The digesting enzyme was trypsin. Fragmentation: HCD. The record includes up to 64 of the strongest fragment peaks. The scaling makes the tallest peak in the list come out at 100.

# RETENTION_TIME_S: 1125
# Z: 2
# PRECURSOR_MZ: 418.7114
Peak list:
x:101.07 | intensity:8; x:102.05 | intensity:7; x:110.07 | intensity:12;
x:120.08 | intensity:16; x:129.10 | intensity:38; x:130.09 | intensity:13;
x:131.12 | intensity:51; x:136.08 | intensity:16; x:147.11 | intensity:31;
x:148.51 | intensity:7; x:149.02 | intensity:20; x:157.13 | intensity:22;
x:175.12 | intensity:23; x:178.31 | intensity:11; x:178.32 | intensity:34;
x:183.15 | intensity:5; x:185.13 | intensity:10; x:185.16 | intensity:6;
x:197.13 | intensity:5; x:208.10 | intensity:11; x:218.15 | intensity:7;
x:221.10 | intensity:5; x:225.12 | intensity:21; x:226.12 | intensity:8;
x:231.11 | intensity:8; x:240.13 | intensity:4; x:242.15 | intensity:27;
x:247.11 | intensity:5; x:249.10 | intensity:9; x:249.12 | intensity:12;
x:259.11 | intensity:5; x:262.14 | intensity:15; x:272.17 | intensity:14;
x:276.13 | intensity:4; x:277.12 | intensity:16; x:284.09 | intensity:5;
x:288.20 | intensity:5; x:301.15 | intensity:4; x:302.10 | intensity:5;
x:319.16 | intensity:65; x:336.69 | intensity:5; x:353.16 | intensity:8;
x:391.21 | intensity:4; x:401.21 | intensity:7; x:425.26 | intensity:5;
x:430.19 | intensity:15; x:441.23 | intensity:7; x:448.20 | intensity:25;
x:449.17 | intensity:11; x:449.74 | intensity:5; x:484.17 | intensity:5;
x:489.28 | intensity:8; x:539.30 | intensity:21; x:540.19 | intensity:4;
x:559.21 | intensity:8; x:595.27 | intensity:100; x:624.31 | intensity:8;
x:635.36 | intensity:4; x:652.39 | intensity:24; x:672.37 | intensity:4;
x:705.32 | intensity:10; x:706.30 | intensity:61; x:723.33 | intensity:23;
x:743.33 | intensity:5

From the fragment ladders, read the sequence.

Precursor neutral mass is 835.408 Da (m/z 418.7114, charge state 2+).

Series: y; read from: C-terminus; start: water plus a proton (19.018):
y1 147.11: +128.09 = K
y2 262.14: +115.03 = D
y3 319.16: +57.02 = G
y4 448.20: +129.04 = E
y5 595.27: +147.07 = F
y6 723.33: +128.06 = Q
The whole peptide (MH+) lies 113.09 above the last y ion, matching L/I

The matched peptide is LQFEGDK, calculated mass 835.408 Da. These steps cannot tell L from I.

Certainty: secure, 99%
What each peak is:
147.11	y1+
262.14	y2+
319.16	y3+
448.20	y4+
595.27	y5+
723.33	y6+
242.15	b2+
129.10	y1-H2O+
130.09	y1-NH3+
301.15	y3-H2O+
430.19	y4-H2O+
705.32	y6-H2O+
706.30	y6-NH3+
353.16	y6-H2O++
225.12	b2-NH3+
249.12	internal-FE-CO
259.11	internal-FE-H2O
276.13	internal-QF
277.12	internal-FE
284.09	internal-EGD-H2O
302.10	internal-EGD
449.17	internal-FEGD
101.07	Q immonium
102.05	E immonium
120.08	F immonium